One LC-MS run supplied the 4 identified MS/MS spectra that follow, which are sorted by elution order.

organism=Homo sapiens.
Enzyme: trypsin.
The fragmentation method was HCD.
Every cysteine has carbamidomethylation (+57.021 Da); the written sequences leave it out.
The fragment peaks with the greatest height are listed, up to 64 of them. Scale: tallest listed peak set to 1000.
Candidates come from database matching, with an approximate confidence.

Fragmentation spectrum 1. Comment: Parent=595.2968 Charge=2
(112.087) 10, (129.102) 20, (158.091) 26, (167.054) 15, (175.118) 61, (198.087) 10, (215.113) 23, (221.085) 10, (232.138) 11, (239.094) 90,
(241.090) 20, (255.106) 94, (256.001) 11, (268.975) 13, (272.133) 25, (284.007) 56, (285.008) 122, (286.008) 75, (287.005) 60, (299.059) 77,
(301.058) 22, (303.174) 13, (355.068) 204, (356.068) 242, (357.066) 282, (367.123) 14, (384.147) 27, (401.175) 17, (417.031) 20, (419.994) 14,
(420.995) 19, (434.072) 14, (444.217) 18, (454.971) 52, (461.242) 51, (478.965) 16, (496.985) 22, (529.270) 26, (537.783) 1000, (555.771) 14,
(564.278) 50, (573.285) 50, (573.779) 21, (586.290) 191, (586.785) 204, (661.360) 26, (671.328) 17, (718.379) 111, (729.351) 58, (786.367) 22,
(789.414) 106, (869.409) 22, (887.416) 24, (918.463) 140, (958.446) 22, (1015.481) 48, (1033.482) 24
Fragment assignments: 537.783: y11^2+, 586.785: prec-NH3^2+, 586.290: prec-H2O^2+, 918.463: y10, 718.379: y8, 789.414: y9, 255.106: b2-NH3, 175.118: y1, 729.351: b7, 461.242: y5, 1015.481: b11, 384.147: b3-NH3, 529.270: y11-NH3^2+, 158.091: y1-NH3, 661.360: y7, 272.133: b2, 887.416: b9, 215.113: y2-NH3, 869.409: b9-H2O, 786.367: b8, 958.446: b10, 444.217: b9^2+, 401.175: b3, 303.174: y3, 232.138: y2, 112.087: immonium R-NH3
Best candidate: DREAGSLGTAGR
P(correct): 0.99
Precursor mass error: -4.8 ppm
Cleavages seen: 10 of 11
Observed mass: 1188.579 Da

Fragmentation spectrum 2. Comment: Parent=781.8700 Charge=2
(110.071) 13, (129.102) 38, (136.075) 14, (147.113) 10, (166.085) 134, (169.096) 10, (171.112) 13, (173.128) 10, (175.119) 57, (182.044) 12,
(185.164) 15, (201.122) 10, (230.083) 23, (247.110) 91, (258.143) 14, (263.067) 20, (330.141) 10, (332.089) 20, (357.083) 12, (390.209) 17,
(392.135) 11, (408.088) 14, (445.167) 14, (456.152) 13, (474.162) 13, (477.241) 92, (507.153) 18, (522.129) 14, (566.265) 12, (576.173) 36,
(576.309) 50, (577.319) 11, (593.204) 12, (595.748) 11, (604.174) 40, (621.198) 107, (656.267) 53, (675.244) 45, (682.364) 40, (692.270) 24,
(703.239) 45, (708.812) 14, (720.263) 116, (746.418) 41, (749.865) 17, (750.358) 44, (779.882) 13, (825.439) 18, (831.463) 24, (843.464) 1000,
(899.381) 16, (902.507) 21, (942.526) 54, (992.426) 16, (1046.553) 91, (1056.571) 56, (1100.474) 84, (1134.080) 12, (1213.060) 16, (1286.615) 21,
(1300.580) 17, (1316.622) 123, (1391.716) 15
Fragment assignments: 843.464: y8, 720.263: b6, 621.198: b5, 477.241: y4, 175.119: y1, 942.526: y9, 576.309: y5, 703.239: b6-NH3, 746.418: y7, 604.174: b5-NH3, 692.270: a6, 390.209: y3, 522.129: MCDN[+0.9840] internal, 171.112: GL internal, 593.204: a5
Best candidate: VMCDN[+0.9840]VPGLVSSQR
P(correct): 0.99
Precursor mass error: +1.7 ppm
Cleavages seen: 7 of 13
Observed mass: 1561.725 Da

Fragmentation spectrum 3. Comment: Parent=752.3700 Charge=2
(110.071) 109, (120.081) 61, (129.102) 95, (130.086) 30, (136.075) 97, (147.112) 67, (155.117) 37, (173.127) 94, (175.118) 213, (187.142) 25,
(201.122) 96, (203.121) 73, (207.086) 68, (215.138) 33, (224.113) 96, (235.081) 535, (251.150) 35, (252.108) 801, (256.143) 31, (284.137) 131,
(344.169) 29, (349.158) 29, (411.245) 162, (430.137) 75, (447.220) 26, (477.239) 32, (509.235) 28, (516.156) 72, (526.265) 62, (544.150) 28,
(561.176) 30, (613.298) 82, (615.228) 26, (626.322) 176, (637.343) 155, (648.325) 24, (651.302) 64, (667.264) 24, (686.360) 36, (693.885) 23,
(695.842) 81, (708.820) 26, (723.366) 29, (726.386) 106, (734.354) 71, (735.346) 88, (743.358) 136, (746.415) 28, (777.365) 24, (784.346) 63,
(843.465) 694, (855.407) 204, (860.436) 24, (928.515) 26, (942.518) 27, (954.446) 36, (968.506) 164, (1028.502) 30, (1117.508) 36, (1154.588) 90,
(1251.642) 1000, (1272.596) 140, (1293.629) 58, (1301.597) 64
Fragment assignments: 1251.642: y10, 252.108: b2, 235.081: b2-NH3, 175.118: y1, 626.322: y10^2+, 968.506: y8, 411.245: y3, 743.358: prec-NH3^2+, 284.137: PW internal, 110.071: immonium H, 726.386: y6, 201.122: LS internal, 224.113: a2, 173.127: LS-CO internal, 1154.588: y9, 613.298: y5, 526.265: y4, 256.143: PW-CO internal, 349.158: b3, 648.325: b5, 777.365: b6
Best candidate: NHPWLELSDVHR at M+1
P(correct): 0.90
Cleavages seen: 9 of 11
Observed mass: 1502.725 Da (M+1 peak)

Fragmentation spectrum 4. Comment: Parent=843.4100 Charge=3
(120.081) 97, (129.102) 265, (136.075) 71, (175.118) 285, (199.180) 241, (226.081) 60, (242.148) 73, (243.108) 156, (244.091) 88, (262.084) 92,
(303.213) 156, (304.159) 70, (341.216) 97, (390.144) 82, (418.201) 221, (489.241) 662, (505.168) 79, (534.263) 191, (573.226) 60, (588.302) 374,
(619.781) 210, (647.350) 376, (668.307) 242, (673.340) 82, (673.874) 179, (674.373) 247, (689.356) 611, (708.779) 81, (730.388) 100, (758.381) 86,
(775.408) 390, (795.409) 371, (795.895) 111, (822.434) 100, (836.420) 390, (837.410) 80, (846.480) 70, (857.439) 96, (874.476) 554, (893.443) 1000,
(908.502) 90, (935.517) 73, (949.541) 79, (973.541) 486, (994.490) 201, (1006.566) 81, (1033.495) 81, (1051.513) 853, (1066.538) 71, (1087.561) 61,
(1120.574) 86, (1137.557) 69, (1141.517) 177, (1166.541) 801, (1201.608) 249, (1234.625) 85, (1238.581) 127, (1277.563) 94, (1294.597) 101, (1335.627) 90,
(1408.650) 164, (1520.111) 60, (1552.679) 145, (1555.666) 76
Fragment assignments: 893.443: y8, 1051.513: y10, 1166.541: y11, 489.241: y4, 689.356: y6, 874.476: b8, 973.541: b9, 775.408: b7, 836.420: y7, 647.350: b6, 588.302: y5, 175.118: y1, 418.201: y3, 994.490: y9, 534.263: b5, 1408.650: y13, 243.108: NQ internal, 1294.597: y12, 120.081: immonium F, 341.216: IQV internal, 857.439: b8-NH3, 1277.563: y12-NH3, 262.084: M[+15.9949]N internal, 244.091: QD internal, 1120.574: b10, 758.381: b7-NH3, 1234.625: b11, 390.144: M[+15.9949]NQ internal, 673.340: b12-NH3^2+, 1033.495: y19^2+, 837.410: prec-H2O^3+, 505.168: M[+15.9949]NQD internal, 1555.666: y14, 242.148: IQ internal, 136.075: immonium Y, 846.480: a8, 304.159: y2
Best candidate: KYNGAIQVVM[+15.9949]NQDGTGFTVANER
P(correct): 0.99
Precursor mass error: -1.7 ppm
Cleavages seen: 19 of 22
Observed mass: 2527.208 Da